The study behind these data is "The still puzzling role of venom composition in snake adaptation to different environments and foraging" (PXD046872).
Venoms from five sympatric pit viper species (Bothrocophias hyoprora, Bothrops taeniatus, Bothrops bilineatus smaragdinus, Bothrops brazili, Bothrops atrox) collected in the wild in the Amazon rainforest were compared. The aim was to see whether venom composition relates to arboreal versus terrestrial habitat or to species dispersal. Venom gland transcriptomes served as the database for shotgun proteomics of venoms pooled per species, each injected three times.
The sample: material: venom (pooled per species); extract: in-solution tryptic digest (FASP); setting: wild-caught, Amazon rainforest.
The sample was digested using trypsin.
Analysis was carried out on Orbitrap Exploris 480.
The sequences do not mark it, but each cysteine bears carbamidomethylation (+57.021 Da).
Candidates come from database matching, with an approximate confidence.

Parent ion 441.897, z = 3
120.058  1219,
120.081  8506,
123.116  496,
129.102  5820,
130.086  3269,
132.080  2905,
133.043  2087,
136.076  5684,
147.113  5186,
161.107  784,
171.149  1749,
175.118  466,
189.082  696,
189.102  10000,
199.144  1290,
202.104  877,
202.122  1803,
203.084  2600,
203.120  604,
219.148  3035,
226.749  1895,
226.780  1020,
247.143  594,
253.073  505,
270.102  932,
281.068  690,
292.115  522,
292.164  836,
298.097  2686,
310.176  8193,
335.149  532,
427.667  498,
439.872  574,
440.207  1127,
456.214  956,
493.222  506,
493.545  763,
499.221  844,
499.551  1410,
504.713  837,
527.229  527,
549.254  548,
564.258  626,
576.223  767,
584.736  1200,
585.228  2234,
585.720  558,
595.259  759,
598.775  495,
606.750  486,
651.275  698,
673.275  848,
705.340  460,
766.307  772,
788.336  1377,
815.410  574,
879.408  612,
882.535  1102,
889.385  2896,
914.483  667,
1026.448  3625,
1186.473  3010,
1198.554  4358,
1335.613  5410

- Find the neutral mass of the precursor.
  1322.669 Da, where the mass equals 3 times (m/z − 1.00728).

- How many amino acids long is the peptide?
  A total of 11 residues.

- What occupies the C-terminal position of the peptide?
  K (lysine).

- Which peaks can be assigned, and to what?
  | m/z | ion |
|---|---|
| 120.081 | F immonium |
| 129.102 | y1-18 |
| 130.086 | y1-17 |
| 136.076 | Y immonium |
| 147.113 | y1 |
| 219.148 | a2 |
| 247.143 | b2 |
| 292.164 | y2-18 |
| 310.176 | y2 |
| 440.207 | y7^2 |
| 766.307 | y6 |
| 879.408 | y7 |

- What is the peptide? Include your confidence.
  * FVVVLDHGM(ox)YK (98%)